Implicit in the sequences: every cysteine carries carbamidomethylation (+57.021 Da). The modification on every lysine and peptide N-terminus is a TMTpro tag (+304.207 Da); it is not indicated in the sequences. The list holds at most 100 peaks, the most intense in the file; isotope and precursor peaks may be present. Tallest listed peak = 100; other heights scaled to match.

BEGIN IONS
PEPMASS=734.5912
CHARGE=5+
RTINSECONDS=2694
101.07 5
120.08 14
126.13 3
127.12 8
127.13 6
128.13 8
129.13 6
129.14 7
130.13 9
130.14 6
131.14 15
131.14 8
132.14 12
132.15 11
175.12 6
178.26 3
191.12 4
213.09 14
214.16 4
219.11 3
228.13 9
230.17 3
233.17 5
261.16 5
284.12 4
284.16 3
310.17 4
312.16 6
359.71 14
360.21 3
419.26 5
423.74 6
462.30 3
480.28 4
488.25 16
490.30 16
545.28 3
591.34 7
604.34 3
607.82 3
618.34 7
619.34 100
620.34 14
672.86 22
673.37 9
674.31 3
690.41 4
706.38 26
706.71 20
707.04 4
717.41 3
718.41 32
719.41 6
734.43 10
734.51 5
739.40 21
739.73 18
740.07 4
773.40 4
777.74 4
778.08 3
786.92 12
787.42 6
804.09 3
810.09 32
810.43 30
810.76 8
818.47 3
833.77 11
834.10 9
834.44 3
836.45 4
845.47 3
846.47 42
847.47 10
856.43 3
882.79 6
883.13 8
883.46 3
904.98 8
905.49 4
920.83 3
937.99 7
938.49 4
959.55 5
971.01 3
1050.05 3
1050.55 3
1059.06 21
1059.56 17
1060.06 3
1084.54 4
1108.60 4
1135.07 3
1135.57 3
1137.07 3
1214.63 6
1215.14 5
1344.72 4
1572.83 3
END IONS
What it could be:
#1 GGAEVQIFAPDVPQM[+15.9949]HVIDHTKGEPSER (probable)
Modifications: oxidation on M15 | Mass error: +7.7 ppm | Measured neutral mass: 3667.920 Da
Fragment annotation: y1 175.12; y4 488.25; y6 674.31; y8++ 604.34; y9 1344.72; y9++ 672.86; y11 1572.83; y11++ 786.92; y12++ 836.45; y13++ 904.98; b2 419.26; b3 490.30; b4 619.34; b5 718.41; b6 846.47; b7 959.55; a3 462.30; a4 591.34; a5 690.41; a6 818.47; int(FA-CO) 191.12; int(PD) 213.09; int(FA) 219.11; int(VQ) 228.13; int(IF-CO) 233.17; int(IF) 261.16; int(APD) 284.12; int(PDV) 312.16; imm(Q) 101.07; imm(F) 120.08; reporter ion 126.13; reporter ion 127.12; reporter ion 127.13; reporter ion 128.13; reporter ion 129.13; reporter ion 129.14; reporter ion 130.13; reporter ion 130.14; reporter ion 131.14; reporter ion 131.14; reporter ion 132.14; reporter ion 132.15; b4 13C 620.34; y9++ 13C 673.37; b5 13C 719.41; y11++ 13C 787.42; b6 13C 847.47; y13++ 13C 905.49

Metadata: The specimen is from Mus musculus. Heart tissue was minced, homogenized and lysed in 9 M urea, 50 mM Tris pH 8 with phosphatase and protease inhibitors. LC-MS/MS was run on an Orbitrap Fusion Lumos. Proteins were proteolysed with trypsin. The mass spectrometer used was Orbitrap Fusion Lumos, with HCD as the fragmentation method.